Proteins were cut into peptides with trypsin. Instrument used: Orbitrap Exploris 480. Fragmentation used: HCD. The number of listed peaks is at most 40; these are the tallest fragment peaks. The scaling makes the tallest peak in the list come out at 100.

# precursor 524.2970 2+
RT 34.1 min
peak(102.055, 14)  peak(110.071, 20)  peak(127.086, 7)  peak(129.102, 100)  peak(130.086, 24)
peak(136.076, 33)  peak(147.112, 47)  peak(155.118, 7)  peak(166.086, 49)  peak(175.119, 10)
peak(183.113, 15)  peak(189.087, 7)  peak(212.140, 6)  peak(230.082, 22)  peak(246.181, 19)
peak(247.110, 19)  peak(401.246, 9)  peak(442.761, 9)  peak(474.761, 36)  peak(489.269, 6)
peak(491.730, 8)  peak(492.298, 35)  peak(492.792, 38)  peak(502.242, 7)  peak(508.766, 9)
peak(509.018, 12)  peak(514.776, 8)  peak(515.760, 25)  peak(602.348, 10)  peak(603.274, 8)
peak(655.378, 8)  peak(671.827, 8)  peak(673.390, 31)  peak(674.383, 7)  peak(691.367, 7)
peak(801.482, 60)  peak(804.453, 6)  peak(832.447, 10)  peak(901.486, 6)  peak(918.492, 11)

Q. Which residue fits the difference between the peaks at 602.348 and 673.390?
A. Here the gap is 71.042, a match for alanine (A) with its residue mass of 71.037.

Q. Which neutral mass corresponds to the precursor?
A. It is 1046.579 Da, since (m/z − 1.00728) × 2 gives that value.

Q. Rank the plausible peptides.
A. VM[+15.9949]KALNEVK [very high]

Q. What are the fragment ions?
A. 102.055 [immonium E], 129.102 [y1-18], 130.086 [y1-17], 147.112 [y1], 183.113 [b2-64], 246.181 [y2], 247.110 [b2], 401.246 [y7(2+)], 442.761 [y8-64(2+)], 474.761 [y8(2+)], 489.269 [y4], 492.298 [prec-64(2+)], 602.348 [y5], 655.378 [y6-18], 673.390 [y6], 801.482 [y7], 901.486 [b8]

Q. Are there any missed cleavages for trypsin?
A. It contains 1, located after K3.